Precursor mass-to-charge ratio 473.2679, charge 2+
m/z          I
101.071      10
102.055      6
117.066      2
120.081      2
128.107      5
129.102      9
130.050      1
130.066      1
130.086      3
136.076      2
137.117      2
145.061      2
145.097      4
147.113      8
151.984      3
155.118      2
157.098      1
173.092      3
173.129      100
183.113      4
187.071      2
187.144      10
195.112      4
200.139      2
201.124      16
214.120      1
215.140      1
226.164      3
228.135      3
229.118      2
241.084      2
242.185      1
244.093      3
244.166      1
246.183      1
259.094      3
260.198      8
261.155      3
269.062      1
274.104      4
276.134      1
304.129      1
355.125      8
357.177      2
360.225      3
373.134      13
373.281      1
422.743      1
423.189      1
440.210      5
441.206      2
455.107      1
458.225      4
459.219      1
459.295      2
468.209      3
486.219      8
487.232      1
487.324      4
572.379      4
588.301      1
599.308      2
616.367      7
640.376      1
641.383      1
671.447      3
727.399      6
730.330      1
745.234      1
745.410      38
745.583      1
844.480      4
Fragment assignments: y1+ = 147.113 | y2+ = 260.198 | y3+ = 373.281 | y4+ = 487.324 | y4++ = 244.166 | y5+ = 616.367 | y6+ = 745.410 | y7+ = 844.480 | y7++ = 422.743 | b2+ = 201.124 | y1-H2O+ = 129.102 | y1-NH3+ = 130.086 | y2-H2O+ = 242.185 | y6-H2O+ = 727.399 | b2-H2O+ = 183.113 | a2+ = 173.129 | int NI-CO = 200.139 | int NI = 228.135 | int VE = 229.118 | int EE-H2O = 241.084 | int EN = 244.093 | int EE = 259.094 | int EEN-H2O = 355.125 | int ENI = 357.177 | int EEN = 373.134 | int EENI = 486.219 | immonium E = 102.055
Sequence: TVEENILK
Reliability: firm, 99%
Runners-up: n/a
Modified residues: none
Molecular formula: C41H72N10O15
Intensity explained: 70%
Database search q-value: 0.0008
Protein: Helicase SRCAP (SRCAP, Q6ZRS2)
Protein positions: 2171-2178
Observed mass: 944.521 Da
Likely also present: SGEVLVNVK/2 at m/z 472.77, with b2+ = 145.061 | y2+ = 246.183 | b3+ = 274.104 | y3+ = 360.225 | y4+ = 459.295 | y5+ = 572.379 | y6+ = 671.447

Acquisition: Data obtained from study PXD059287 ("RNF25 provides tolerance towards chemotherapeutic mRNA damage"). The sample is from Homo sapiens. The sample: strain: HAP1; material: cells; dose: 5 µM; time: 4 hours; extract: diGly (ubiquitin remnant) peptide enrichment. Peptides were generated by digestion with trypsin. For these measurements the instrument was Q Exactive Plus and fragmentation was done by HCD.